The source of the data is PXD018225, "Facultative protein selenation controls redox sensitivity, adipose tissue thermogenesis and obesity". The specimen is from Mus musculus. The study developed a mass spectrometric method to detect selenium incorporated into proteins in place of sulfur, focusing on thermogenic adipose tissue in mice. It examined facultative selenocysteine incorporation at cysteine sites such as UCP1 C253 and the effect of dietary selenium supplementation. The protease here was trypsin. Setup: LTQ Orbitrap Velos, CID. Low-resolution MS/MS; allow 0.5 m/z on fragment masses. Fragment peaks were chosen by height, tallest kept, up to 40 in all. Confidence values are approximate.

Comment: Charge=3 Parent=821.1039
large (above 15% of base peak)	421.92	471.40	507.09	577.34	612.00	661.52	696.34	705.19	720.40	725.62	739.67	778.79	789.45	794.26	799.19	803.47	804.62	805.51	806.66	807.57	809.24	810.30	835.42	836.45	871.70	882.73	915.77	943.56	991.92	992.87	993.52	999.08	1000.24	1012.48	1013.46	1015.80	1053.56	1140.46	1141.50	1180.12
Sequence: (+229.16)-FAQEHVAPLVSSMDE(+14.02)NSK(+229.16)
Chance of being right: 90%
Mods: a TMT 6/10/11-plex tag on the N-terminus, methylation on E15 and a TMT 6/10/11-plex tag on K18; Elemental formula: C102[13C]8H175N25[15N]2O34S; Theoretical neutral mass: 2460.2725 Da; Cleavages seen: 10 of 17; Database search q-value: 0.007; Measured neutral mass: 2460.290 Da
What each peak is: 1012.48 b7+, 661.52 b10++, 835.42 y5+, 421.92 b5++, 871.70 b14++, 1013.46 b7+ iso1, 612.00 b9++, 1140.46 y8+, 943.56 y15++, 471.40 b6++, 725.62 y11++, 1141.50 y8+ iso1, 705.19 b4+ or b11++, 577.34 y3+, 836.45 y5+ iso1, 1053.56 y7+, 720.40 y4+